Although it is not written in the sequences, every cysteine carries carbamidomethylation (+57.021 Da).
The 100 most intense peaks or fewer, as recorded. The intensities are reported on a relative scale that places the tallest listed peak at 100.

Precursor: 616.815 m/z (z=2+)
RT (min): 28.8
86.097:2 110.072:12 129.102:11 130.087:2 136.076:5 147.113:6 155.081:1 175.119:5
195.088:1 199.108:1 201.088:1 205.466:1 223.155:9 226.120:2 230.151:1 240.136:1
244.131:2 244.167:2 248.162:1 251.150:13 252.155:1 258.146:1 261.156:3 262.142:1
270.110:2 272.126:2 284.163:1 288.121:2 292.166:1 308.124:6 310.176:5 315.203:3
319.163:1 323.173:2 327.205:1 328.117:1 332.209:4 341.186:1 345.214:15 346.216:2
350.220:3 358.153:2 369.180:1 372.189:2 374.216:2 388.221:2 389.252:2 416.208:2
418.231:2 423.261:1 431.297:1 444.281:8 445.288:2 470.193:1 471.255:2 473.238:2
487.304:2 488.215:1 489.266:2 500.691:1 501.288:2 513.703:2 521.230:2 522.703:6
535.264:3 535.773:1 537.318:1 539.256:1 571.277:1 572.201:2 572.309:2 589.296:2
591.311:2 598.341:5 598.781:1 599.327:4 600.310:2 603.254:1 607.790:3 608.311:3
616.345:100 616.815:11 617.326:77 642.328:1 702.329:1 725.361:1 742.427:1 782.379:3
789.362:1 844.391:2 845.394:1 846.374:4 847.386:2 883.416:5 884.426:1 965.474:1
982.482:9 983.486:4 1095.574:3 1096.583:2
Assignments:
147.11: y1
261.16: y2
389.25: y3
591.31: y5
883.42: y7
982.48: y8
1095.57: y9
251.15: b2
350.22: b3
642.33: b5
844.39: b7
129.10: y1-H2O
130.09: y1-NH3
244.13: y2-NH3
965.47: y8-NH3
332.21: b3-H2O
223.16: a2
608.31: prec-NH3(2+)
616.82: prec(2+)
86.10: L/I immonium
110.07: H immonium
136.08: Y immonium
252.16: b2 13C
845.39: b7 13C
884.43: y7 13C
983.49: y8 13C
1096.58: y9 13C
Best match: HLVYESDKNK, confident, 99%
Bonds covered: 7 of 9
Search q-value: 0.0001
Taxon: Homo sapiens
Residues whose order the peaks leave open: Y4-E5, S6-D7

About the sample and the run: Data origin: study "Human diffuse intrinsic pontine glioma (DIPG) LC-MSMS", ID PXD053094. Sample from Homo sapiens. Proteolysis: trypsin. Fragmentation: HCD; instrument: Q Exactive HF.